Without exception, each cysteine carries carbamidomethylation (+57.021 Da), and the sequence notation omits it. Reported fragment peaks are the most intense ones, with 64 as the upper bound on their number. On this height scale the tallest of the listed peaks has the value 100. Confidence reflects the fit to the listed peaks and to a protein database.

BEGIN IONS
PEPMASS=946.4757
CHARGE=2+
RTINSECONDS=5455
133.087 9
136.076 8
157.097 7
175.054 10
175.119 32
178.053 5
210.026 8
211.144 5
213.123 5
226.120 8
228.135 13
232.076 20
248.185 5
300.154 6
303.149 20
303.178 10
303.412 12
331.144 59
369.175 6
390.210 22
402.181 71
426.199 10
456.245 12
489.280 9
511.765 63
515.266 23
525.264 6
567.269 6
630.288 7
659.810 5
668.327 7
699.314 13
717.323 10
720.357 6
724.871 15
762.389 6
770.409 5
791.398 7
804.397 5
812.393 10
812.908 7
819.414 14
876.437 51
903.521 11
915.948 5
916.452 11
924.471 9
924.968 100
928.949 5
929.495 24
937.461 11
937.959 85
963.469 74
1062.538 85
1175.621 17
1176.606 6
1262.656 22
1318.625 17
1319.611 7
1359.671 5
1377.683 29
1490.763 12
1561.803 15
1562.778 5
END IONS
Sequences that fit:
- [Carbamyl]-MGVALDSIVSGGCIVSGAR [high]
Modifications: carbamylation on the N-terminus; Chemical formula: C77H134N24O27S2; Precursor mass error: +4.1 ppm; From protein: Glucose-1-phosphate adenylyltransferase (glgC, A0A0S4KXV4); Position in protein: 308-326; Protein's organism: Candidatus Nitrospira; Order not fixed by the main ion series: C13-I14, G17-A18
Fragment matches: y1 (175.119) | y3 (303.178) | y4 (390.210) | y5 (489.280) | y7 (762.389) | y8 (819.414) | y9 (876.437) | y10 (963.469) | y11 (1062.538) | y12 (1175.621) | y13 (1262.656) | y14 (1377.683) | y15 (1490.763) | y16 (1561.803) | b1 (175.054) | b2 (232.076) | b3 (331.144) | b4 (402.181) | b5 (515.266) | b6 (630.288) | b7 (717.323) | y14-H2O (1359.671) | b7-H2O (699.314) | b8-H2O (812.393) | a3 (303.149) | p-H2O 2+ (937.461) | p-NH3 2+ (937.959) | internal GV (157.097) | internal GVA (228.135) | internal ALD (300.154)

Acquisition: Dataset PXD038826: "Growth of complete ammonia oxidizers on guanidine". Biological source: Candidatus Nitrospira inopinata. For digestion, trypsin was used. Instrument: Q Exactive HF; fragmentation: HCD.